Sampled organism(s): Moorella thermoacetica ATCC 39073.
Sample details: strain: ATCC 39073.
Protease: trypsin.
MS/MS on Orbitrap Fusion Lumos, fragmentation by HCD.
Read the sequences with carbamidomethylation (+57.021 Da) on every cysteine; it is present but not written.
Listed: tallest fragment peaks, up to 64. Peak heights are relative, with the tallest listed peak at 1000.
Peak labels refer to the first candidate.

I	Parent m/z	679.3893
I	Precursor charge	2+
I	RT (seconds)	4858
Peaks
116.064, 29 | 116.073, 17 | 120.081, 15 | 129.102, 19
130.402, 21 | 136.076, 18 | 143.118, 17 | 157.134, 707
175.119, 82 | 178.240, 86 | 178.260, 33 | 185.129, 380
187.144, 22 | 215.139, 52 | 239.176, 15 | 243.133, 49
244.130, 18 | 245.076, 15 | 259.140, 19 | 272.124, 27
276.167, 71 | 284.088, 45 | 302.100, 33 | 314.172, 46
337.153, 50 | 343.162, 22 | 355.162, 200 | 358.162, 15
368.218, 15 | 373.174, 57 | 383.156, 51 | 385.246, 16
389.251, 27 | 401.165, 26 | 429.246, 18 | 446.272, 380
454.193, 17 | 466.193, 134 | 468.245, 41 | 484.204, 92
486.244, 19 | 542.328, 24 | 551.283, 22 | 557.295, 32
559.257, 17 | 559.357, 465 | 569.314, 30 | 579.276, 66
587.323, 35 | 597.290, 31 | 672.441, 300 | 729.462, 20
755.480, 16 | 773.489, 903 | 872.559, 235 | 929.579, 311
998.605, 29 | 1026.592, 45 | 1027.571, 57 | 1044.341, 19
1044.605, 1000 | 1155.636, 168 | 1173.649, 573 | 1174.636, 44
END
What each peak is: y1 +R = 175.119, y2 +T = 276.167, y3 +L = 389.251, y4 +G = 446.272, y5 +I = 559.357, y6 +I = 672.441, y7 +T = 773.489, y8 +V = 872.559, y9 +G = 929.579, y10 +N[+0.9840] = 1044.605, y11 +E = 1173.649, y11++ = 587.323, b2 +AL = 185.129, b3 +E = 314.172, y2-NH3 = 259.140, y4-NH3 = 429.246, y5-NH3 = 542.328, y7-H2O = 755.480, y10-H2O = 1026.592, y10-NH3 = 1027.571, y11-H2O = 1155.636, a2 = 157.134, TI-CO internal = 187.144, TI internal = 215.139, LE internal = 243.133, EN[+0.9840] internal = 245.076, N[+0.9840]GV internal = 272.124, EN[+0.9840]G-H2O internal = 284.088, EN[+0.9840]G internal = 302.100, LEN[+0.9840] internal = 358.162, N[+0.9840]GVT internal = 373.174, TIIG internal = 385.246, EN[+0.9840]GV internal = 401.165
Proposed sequence: ALEN[+0.9840]GVTIIGLTR (99%)
Elemental formula: C59H104N16O20 | Error: +2.0 ppm | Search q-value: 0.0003 | Protein match: Transcription attenuation protein MtrB (Moth_1870, Q2RHB9) | Position in protein: 17-29 | Taxon: Moorella thermoacetica | Measured neutral mass: 1356.764 Da